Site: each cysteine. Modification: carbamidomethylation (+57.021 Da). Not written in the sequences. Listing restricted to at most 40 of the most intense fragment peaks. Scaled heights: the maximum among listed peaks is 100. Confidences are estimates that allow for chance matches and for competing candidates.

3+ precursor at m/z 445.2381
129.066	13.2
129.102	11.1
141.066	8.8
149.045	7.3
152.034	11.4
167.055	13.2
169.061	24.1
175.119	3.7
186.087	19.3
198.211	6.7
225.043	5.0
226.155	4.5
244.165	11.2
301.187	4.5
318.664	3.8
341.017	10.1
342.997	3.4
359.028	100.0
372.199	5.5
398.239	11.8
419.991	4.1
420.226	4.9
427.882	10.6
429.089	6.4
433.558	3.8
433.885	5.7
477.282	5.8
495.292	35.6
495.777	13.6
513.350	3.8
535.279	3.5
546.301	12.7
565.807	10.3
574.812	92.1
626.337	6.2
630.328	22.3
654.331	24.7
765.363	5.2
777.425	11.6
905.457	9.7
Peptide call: GQGTGRPGQPPGPK
Confidence: confident
Modified residues: none
Molecular formula: C56H92N20O18
Theoretical neutral mass: 1332.6898 Da
Mass error: +2.0 ppm
Protein match: Helicase SRCAP (SRCAP, Q6ZRS2)
Position in protein: 2732-2745
Fragment assignments:
y2+ 244.165
y3+ 301.187
y4+ 398.239
y5+ 495.292
y8+ 777.425
y10++ 495.777
y11++ 546.301
y12++ 574.812
b2+ 186.087
b7+ 654.331
y1-H2O+ 129.102
y2-H2O+ 226.155
y12-H2O++ 565.807
y13-NH3++ 630.328
b2-NH3+ 169.061
b7-H2O++ 318.664
a7+ 626.337
int(GTGR) 372.199

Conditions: The sample analysed here came from Homo sapiens. Sample conditions: strain: HEK293; material: cells; fraction: 03. The proteins had been digested by trypsin. Peptides were fragmented with HCD.